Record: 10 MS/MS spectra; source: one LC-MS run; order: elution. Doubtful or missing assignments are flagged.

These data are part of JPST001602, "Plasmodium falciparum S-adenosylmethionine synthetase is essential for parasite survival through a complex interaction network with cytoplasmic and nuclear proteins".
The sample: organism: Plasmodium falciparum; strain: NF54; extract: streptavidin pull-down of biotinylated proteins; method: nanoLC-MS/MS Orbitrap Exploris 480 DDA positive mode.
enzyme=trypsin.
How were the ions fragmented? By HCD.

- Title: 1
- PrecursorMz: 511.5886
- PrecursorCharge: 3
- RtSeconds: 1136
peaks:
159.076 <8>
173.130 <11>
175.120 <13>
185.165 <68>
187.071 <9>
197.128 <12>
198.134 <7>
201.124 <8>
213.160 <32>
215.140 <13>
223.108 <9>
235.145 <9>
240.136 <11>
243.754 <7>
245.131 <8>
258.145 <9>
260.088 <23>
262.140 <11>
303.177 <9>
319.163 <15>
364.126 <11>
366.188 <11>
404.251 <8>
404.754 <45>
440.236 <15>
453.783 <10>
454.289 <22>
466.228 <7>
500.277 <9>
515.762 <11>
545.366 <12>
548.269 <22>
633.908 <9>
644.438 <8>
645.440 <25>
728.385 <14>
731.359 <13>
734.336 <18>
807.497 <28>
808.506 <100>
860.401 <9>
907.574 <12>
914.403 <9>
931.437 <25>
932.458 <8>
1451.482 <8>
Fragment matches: 262.140 -> y2 +DK; 319.163 -> y3 +G; 548.269 -> y5 +TQ; 734.336 -> y7 +GE; 258.145 -> b2 +KE; 500.277 -> b4 +EL; 728.385 -> b6 +LD; 240.136 -> b2-H2O
Proposed sequence: KEELLDAGETQGDK 0.90
Theoretical neutral mass: 1531.7366 Da; Cleavages seen: 7 of 13

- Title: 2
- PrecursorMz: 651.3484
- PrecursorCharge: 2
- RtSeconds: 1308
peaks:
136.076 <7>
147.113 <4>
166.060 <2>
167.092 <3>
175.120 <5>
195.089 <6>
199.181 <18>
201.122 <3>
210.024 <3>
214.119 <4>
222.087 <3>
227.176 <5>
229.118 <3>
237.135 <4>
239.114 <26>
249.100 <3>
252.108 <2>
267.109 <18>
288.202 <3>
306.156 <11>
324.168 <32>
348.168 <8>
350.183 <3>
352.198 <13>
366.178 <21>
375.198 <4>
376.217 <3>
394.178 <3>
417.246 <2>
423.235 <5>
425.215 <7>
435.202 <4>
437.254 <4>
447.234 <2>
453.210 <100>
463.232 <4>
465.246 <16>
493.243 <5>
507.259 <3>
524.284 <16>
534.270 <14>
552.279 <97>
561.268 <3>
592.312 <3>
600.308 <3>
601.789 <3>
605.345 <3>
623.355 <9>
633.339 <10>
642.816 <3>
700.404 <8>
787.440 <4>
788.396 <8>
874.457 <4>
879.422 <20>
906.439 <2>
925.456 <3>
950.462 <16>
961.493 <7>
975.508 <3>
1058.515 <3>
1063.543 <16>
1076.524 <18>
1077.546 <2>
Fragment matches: -
Proposed sequence: unassigned

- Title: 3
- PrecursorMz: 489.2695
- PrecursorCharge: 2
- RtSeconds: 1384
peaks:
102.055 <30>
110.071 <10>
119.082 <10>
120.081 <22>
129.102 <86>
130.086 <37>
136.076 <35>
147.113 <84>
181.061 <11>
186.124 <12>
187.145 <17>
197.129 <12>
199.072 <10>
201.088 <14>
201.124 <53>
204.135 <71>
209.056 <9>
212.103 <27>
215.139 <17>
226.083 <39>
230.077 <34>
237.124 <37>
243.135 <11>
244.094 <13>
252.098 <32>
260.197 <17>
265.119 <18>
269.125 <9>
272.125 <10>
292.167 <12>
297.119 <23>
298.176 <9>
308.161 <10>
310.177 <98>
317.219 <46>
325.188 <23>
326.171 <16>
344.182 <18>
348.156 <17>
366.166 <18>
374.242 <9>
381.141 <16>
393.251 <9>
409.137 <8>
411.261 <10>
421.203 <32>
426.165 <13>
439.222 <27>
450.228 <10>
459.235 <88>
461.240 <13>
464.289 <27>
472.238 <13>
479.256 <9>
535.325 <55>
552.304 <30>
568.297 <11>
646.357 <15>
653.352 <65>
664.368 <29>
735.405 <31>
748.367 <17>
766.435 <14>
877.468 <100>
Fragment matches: -
Proposed sequence: no confident match
Several fragments fit a peptide of similar m/z: ENAEAFLGK, charge 2, m/z 489.75; its peaks: 147.113 -> y1; 204.135 -> y2; 244.094 -> b2; 317.219 -> y3; 464.289 -> y4; 535.325 -> y5; 664.368 -> y6; 735.405 -> y7

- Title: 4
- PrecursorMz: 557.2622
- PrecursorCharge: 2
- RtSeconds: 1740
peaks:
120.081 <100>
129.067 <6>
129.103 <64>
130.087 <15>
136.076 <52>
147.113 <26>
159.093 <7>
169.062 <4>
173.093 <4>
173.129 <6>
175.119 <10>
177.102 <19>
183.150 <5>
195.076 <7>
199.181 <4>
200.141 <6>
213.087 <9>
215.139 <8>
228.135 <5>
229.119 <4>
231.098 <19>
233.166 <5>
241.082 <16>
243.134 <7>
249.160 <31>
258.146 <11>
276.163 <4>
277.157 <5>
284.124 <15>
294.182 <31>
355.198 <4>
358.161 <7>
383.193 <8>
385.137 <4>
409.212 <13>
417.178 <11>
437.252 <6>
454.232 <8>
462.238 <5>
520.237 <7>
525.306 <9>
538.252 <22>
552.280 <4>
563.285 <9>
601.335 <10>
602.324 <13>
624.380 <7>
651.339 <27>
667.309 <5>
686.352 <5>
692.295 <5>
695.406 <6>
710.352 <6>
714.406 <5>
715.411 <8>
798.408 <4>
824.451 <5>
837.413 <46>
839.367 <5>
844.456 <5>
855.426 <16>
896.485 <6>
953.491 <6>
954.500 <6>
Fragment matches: -
Proposed sequence: unassigned

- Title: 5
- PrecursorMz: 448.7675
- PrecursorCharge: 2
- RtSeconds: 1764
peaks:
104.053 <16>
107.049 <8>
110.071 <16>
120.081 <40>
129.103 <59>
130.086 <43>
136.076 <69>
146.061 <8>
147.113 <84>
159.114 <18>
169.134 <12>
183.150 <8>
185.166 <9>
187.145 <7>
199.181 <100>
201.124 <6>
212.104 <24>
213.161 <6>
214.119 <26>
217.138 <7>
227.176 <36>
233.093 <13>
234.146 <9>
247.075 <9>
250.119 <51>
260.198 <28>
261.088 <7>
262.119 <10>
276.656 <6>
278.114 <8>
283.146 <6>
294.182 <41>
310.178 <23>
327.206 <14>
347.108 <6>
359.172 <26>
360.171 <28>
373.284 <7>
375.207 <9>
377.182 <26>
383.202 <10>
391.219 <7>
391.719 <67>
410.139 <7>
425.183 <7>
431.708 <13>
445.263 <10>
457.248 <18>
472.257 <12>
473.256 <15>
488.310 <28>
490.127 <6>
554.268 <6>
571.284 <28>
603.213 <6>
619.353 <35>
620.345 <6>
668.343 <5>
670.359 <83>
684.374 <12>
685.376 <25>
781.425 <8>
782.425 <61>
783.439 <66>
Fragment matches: 147.113 -> y1 +K; 294.182 -> y2 +F; 457.248 -> y3 +Y; 571.284 -> y4 +N; 670.359 -> y5 +V; 783.439 -> y6 +L; 227.176 -> b2 +IL; 129.103 -> y1-H2O; 130.086 -> y1-NH3; 554.268 -> y4-NH3; 199.181 -> a2; 185.166 -> int. LV-CO; 213.161 -> int. LV; 214.119 -> int. VN; 250.119 -> int. NY-CO; 278.114 -> int. NY; 327.206 -> int. LVN; 377.182 -> int. VNY; 425.183 -> int. NYF; 120.081 -> imm F; 136.076 -> imm Y
Proposed sequence: ILVNYFK 0.95
Theoretical neutral mass: 895.5167 Da; Cleavages seen: 6 of 6

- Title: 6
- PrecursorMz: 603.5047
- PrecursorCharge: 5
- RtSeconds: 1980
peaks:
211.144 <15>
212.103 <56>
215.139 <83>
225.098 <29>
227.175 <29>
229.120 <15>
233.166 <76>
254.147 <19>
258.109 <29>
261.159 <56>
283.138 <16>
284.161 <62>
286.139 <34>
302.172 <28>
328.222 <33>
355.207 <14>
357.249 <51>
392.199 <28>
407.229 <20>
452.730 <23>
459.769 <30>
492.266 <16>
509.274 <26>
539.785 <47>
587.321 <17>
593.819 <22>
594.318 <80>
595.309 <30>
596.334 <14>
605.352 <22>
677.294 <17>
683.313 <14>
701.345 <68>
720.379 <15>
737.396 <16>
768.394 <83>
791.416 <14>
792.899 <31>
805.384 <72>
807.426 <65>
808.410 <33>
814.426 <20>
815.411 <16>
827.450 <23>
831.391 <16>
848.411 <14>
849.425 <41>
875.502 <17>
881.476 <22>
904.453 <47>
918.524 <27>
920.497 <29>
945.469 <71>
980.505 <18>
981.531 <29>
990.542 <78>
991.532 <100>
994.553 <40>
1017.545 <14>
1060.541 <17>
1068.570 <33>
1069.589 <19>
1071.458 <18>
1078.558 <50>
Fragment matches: -
Proposed sequence: unidentified

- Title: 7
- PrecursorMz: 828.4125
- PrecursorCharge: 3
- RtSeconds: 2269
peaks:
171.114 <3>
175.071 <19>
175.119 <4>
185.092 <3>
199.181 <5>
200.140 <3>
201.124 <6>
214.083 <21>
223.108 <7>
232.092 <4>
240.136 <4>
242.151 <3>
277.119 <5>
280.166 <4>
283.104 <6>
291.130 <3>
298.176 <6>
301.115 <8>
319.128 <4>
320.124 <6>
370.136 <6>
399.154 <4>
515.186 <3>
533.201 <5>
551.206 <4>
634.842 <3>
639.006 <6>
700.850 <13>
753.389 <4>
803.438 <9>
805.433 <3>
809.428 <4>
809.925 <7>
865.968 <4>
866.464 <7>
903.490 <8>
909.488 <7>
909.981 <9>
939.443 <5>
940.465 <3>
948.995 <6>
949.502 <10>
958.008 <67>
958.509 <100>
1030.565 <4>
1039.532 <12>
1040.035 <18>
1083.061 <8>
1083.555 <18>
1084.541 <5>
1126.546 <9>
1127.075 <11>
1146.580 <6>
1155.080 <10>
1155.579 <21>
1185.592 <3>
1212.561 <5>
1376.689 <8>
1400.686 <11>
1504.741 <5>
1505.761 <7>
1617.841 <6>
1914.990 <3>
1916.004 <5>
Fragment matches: -
Proposed sequence: unassigned

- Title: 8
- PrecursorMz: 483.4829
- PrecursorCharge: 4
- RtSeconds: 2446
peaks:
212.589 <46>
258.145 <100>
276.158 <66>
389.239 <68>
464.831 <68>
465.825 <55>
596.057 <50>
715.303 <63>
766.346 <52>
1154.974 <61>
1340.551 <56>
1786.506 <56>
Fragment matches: -
Proposed sequence: unknown

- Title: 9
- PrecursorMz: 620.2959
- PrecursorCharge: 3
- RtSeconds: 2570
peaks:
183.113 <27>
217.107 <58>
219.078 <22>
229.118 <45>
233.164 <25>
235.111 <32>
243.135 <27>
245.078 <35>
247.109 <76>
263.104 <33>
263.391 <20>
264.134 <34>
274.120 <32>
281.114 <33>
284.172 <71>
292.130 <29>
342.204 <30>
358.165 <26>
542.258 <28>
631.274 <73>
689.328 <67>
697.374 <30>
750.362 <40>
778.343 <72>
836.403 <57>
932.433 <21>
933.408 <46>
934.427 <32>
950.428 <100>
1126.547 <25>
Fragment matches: 284.172 -> y2 +HK; 542.258 -> y4 +EE; 689.328 -> y5 +F; 836.403 -> y6 +F; 292.130 -> b2 +QY; 932.433 -> y7-H2O; 933.408 -> y7-NH3; 274.120 -> b2-H2O; 631.274 -> b5-H2O; 778.343 -> b6-H2O; 264.134 -> a2; 243.135 -> int. IE; 245.078 -> int. ED; 263.104 -> int. DF; 358.165 -> int. IED
Proposed sequence: QYIEDFINFFEEHK 0.90
Theoretical neutral mass: 1857.8574 Da; Cleavages seen: 5 of 13

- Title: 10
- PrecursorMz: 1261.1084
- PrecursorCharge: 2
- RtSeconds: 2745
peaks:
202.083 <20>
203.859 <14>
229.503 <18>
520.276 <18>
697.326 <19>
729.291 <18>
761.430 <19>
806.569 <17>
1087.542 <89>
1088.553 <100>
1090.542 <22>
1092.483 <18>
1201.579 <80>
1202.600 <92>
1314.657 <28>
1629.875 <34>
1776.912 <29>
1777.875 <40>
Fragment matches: 520.276 -> y4; 761.430 -> y6 +LQ; 1087.542 -> y9 +PND; 1201.579 -> y10 +N; 1314.657 -> y11 +I; 729.291 -> b7-NH3; 1088.553 -> y9+i
Proposed sequence: AMDNSNLFSNLINPNDLQEMIK 0.60; alternatively anything else 0.40